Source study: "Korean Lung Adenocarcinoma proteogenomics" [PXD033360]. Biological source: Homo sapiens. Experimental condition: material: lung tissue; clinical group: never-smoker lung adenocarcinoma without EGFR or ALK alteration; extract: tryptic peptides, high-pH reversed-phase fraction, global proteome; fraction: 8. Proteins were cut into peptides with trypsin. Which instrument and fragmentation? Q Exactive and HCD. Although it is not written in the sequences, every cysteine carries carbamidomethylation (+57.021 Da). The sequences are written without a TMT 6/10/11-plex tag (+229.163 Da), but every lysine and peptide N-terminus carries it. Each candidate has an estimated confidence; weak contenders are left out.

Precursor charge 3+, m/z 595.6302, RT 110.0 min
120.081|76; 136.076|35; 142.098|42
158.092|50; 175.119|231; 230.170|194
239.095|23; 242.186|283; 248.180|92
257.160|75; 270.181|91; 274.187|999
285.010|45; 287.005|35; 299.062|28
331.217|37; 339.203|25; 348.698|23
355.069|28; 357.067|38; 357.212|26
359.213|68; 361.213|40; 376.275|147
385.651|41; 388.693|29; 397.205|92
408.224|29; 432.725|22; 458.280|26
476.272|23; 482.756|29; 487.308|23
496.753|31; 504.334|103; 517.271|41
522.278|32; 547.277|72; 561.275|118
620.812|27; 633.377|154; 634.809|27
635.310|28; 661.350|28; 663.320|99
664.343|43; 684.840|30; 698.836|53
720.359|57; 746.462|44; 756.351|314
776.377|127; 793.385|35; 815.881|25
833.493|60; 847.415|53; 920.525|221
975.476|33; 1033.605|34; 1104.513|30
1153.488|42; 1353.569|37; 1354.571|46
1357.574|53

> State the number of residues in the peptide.
A total of 13 residues.

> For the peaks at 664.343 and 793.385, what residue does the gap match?
It works out to 129.042, which fits glutamate (E) (residue mass 129.043).

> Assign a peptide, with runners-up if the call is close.
EYRDAQEFGADVR
Confidence: 99%
Not ruled out: none

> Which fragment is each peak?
{"immonium F": 120.081, "immonium Y": 136.076, "y1-17": 158.092, "y1": 175.119, "whole tag": 230.170, "y2-17": 257.160, "y2": 274.187, "a1": 331.217, "b1": 359.213, "b4-17^2": 388.693, "b4^2": 397.205, "b5^2": 432.725, "b6^2": 496.753, "y5": 517.271, "b2": 522.278, "b7^2": 561.275, "b8^2": 634.809, "b8^2 M+1": 635.310, "b3-17": 661.350, "b9^2": 663.320, "y6": 664.343, "b10^2": 698.836, "b11^2": 756.351, "b4-17": 776.377, "y7": 793.385, "b5-17": 847.415, "b6-17": 975.476, "b7-17": 1104.513}

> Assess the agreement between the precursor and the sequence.
The error is -0.2 ppm relative to the theoretical m/z of 595.6303.

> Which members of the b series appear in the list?
b1, b2, b4, b5, b6, b7, b8, b9, b10 and b11.

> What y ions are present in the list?
y1, y2, y5, y6 and y7.